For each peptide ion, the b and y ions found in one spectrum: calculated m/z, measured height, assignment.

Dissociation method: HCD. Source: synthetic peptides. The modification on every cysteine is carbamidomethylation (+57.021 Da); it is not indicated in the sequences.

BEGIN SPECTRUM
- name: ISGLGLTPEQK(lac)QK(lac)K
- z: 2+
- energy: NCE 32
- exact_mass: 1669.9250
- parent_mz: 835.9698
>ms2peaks
147.113 [6] [y1]
201.123 [10] [b2]
258.145 [30] [b3]
347.229 [12] [y2]
371.229 [3] [b4]
428.250 [21] [b5]
475.287 [6] [y3]
515.282 [14] [y7²⁺]
541.334 [5] [b6]
565.806 [6] [y8²⁺]
622.348 [1] [y9²⁺]
642.382 [6] [b7]
650.859 [1] [y10²⁺]
675.404 [10] [y4]
707.401 [1] [y11²⁺]
735.912 [1] [y12²⁺]
803.462 [11] [y5]
868.477 [1] [b9]
932.505 [3] [y6]
996.536 [1] [b10]
1029.557 [100] [y7]
1130.605 [34] [y8]
1196.652 [1] [b11]
1243.689 [8] [y9]
1300.711 [24] [y10]
1324.711 [1] [b12]
1413.795 [2] [y11]
1470.816 [2] [y12]
1524.827 [1] [b13]
1557.848 [1] [y13]
END SPECTRUM

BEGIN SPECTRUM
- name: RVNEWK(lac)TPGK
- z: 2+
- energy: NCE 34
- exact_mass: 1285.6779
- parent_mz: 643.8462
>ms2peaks
147.113 [16] [y1]
204.134 [22] [y2]
301.187 [100] [y3]
370.220 [3] [b3]
402.235 [16] [y4]
443.233 [2] [b6²⁺]
493.756 [6] [b7²⁺]
499.262 [15] [b4]
602.351 [2] [y5]
685.342 [15] [b5]
788.430 [2] [y6]
885.458 [31] [b6]
986.505 [71] [b7]
1140.580 [10] [b9]
END SPECTRUM

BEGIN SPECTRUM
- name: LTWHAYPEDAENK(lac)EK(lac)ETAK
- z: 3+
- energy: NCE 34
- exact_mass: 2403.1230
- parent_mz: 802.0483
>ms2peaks
147.113 [34] [y1]
215.139 [9] [b2]
218.150 [29] [y2]
319.198 [42] [y3]
448.240 [42] [y4]
489.261 [11] [y7²⁺]
538.277 [20] [b4]
546.283 [7] [y8²⁺]
557.254 [11] [b9²⁺]
592.772 [4] [b10²⁺]
609.314 [60] [b5]
648.356 [64] [y5]
772.378 [100] [b6]
777.399 [86] [y6]
814.373 [4] [b13²⁺]
977.515 [34] [y7]
998.473 [10] [b8]
1091.558 [43] [y8]
1113.500 [29] [b9]
1184.537 [12] [b10]
1220.600 [12] [y9]
1291.638 [6] [y10]
1313.580 [10] [b11]
1406.665 [4] [y11]
1427.623 [12] [b12]
END SPECTRUM

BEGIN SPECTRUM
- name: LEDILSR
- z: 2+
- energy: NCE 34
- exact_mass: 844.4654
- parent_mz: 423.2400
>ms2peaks
175.119 [38] [y1]
243.134 [18] [b2]
262.151 [12] [y2]
358.161 [16] [b3]
375.235 [23] [y3]
488.319 [49] [y4]
603.346 [100] [y5]
732.389 [52] [y6]
END SPECTRUM